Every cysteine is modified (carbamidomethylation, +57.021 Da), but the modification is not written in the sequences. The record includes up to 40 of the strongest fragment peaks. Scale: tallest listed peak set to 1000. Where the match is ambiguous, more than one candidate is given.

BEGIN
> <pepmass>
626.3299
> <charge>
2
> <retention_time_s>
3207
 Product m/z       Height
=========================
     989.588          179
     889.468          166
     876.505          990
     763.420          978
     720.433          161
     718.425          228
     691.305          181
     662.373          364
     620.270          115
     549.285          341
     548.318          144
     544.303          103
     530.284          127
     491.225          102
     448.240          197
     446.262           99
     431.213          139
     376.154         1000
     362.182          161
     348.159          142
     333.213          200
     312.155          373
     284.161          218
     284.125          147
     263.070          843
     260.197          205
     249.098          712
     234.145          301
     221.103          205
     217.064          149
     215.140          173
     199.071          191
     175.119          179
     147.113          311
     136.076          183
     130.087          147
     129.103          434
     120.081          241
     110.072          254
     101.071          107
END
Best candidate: M[+15.9949]DILTLTDVSK
Confidence: 99%
Next best: none found
Mods: oxidation on M1 | Monoisotopic mass: 1250.6428 Da | Precursor error: +1.9 ppm | Backbone bonds with an ion: 9 of 10 | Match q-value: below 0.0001 | Residues the ladder does not order: M1-D2
Assigned peaks: 147.113 = y1 | 234.145 = y2 | 333.213 = y3 | 448.240 = y4 | 549.285 = y5 | 662.373 = y6 | 763.420 = y7 | 876.505 = y8 | 989.588 = y9 | 263.070 = b2 | 376.154 = b3 | 129.103 = y1-H2O | 130.087 = y1-NH3 | 431.213 = y4-NH3 | 544.303 = y10-NH3 2+ | 199.071 = b2-CH4SO | 312.155 = b3-CH4SO | 348.159 = a3 | 215.140 = internal LT

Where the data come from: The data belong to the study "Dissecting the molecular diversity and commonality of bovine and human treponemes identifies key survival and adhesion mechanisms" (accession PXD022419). The sample was digested using trypsin. For these measurements the instrument was Q Exactive.